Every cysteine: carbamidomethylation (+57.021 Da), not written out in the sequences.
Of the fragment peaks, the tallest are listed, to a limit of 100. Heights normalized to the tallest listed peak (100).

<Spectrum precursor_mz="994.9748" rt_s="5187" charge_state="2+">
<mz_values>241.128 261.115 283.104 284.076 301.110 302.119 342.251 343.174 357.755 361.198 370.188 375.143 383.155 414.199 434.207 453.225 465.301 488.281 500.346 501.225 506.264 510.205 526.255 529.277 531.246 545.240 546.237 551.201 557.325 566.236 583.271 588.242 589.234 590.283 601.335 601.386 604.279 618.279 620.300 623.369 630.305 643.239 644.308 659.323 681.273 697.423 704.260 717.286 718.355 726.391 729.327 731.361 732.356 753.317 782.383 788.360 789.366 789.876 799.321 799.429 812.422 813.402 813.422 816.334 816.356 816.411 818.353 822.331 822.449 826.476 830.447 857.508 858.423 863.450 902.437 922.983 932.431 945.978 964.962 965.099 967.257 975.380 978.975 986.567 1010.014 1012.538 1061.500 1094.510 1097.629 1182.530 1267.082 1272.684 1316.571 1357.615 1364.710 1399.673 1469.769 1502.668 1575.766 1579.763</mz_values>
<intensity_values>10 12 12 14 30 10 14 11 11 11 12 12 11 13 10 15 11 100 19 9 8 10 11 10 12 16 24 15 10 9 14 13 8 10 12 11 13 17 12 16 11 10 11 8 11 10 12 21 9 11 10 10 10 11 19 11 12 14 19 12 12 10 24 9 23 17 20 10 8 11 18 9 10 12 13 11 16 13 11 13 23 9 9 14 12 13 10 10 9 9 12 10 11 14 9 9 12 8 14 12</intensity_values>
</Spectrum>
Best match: GQDLMGDVYFFDIPFPK - 99%
Modifications: none
Precursor error: -2.0 ppm
Explained intensity: 22%
Cleavages seen: 8 of 16
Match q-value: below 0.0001
Source protein: Probable ATP-dependent RNA helicase DDX60 (DDX60, Q8IY21)
Residues: 1330-1346
Organism: Homo sapiens
Ion assignments: y4 (488.281); y7 (863.450); y10 (1272.684); y13 (1575.766); y15++ (902.437); b3 (301.110); b4 (414.199); b5 (545.240); b7 (717.286); b8 (816.356); b3-H2O (283.104); b8-NH3 (799.321); a8 (788.360)

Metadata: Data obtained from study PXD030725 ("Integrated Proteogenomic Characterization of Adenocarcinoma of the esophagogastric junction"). Organism: Homo sapiens. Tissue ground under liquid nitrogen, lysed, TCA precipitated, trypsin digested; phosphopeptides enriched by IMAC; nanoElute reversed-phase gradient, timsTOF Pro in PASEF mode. Experimental condition: material: esophagogastric junction tissue. Digestion enzyme: trypsin.